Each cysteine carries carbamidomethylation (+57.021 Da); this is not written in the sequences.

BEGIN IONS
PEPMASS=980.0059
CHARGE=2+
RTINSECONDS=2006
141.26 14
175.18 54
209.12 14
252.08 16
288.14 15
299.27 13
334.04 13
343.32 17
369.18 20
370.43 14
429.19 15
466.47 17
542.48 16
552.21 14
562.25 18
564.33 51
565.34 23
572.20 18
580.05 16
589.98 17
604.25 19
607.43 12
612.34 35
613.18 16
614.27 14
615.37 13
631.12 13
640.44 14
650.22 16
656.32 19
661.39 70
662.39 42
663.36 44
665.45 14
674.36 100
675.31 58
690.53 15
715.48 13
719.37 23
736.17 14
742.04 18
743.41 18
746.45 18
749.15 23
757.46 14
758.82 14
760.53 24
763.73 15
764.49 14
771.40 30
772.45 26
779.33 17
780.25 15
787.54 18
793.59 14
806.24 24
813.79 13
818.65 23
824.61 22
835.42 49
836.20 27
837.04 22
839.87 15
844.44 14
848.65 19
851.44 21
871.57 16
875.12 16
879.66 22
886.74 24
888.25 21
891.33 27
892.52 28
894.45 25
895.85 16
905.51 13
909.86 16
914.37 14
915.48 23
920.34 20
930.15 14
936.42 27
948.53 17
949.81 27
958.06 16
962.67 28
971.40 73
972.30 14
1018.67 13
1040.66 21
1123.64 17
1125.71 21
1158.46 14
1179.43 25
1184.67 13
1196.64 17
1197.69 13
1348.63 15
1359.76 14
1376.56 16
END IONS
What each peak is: 175.18 = y1 | 288.14 = y2 | 343.32 = b3 | 562.25 = b5-NH3 | 650.22 = b6 | 746.45 = b7-NH3 | 948.53 = b9 | 971.40 = parent-H2O++ | 1125.71 = y9 | 1196.64 = y10 | 1197.69 = y10 isotope | 1376.56 = b12
Leading candidate: RGEHVALANWQNHASLR
Estimated probability: 0.95
Modifications: none; Elemental formula: C84H131N31O24; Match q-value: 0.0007; From protein: Translation initiation factor eIF2B subunit delta (EIF2B4, Q9UI10); Organism: Homo sapiens; Precursor neutral mass: 1957.997 Da; Residues the ladder does not order: R1-E3, H4-A6, W10-N12, H13-S15

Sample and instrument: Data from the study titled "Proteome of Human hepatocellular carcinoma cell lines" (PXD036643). The sample was sourced from Homo sapiens. The sample: run type: fraction series; strain: HCCLM3; material: cultured cells; health: hepatocellular carcinoma; medium: DMEM with 10% fetal bovine serum; extract: whole-cell lysate tryptic peptides, high-pH reversed-phase fractionated; fraction: 6. The proteins were cleaved with trypsin. Instrument: Q Exactive HF (fragmentation by HCD). Fragment tolerance: 0.5 m/z.